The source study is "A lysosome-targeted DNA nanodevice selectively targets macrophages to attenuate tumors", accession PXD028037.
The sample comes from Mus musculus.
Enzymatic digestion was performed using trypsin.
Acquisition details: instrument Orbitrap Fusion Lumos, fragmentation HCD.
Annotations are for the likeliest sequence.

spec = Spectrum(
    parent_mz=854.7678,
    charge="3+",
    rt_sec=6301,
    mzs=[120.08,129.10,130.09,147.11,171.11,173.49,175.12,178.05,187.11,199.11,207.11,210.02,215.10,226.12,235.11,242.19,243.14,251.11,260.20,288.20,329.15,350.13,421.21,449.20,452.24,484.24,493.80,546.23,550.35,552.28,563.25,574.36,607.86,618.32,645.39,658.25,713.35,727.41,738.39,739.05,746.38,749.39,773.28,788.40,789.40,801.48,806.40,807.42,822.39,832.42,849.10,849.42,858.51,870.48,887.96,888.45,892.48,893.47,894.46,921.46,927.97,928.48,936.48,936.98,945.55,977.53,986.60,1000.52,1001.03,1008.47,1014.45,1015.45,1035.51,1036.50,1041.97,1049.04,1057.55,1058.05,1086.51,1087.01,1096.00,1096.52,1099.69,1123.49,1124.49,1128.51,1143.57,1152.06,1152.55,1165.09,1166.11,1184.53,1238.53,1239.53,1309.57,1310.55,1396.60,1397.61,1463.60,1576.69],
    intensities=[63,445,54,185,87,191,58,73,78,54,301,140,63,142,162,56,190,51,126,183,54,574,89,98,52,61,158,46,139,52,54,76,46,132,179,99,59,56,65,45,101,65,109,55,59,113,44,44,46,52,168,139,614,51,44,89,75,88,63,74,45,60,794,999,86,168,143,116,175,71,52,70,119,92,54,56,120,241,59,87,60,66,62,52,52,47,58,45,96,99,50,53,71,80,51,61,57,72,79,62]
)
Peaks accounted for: 147.11 y1, 260.20 y2, 574.36 y6, 645.39 y7, 801.48 y9, 858.51 y10, 986.60 y11, 493.80 y11++, 1099.69 y12, 550.35 y12++, 607.86 y13++, 887.96 y18++, 936.48 y19++, 1000.52 y20++, 1057.55 y21++, 738.39 y22+++, 235.11 b2, 350.13 b3, 449.20 b4, 563.25 b5, 788.40 b7, 1463.60 b13, 1576.69 b14, 1152.06 b23++, 129.10 y1-H2O, 130.09 y1-NH3, 242.19 y2-H2O, 927.97 y19-NH3++, 1049.04 y21-NH3++, 546.23 b5-NH3, 1086.51 b22-H2O++, 1087.01 b22-NH3++, 207.11 a2, 421.21 a4, 849.10 precursor-NH3+++, 171.11 int. VA, 187.11 int. DV-CO, 215.10 int. DV, 243.14 int. NK, 329.15 int. DVN, 658.25 int. PGC[+57.0215]EVD, 120.08 imm. F, 928.48 y19-NH3++ isotope, 936.98 y19++ isotope, 1001.03 y20++ isotope, 1058.05 y21++ isotope
Leading candidate: SFDVNKPGC[+57.0215]EVDDLKGGVAGGSILK
Assignment confidence: 99%
Modified residues: carbamidomethylation on C9
Molecular formula: C110H180N30O38S
Share of listed intensity explained: 65%
Cleavages seen: 15 of 24
Precursor neutral mass: 2561.282 Da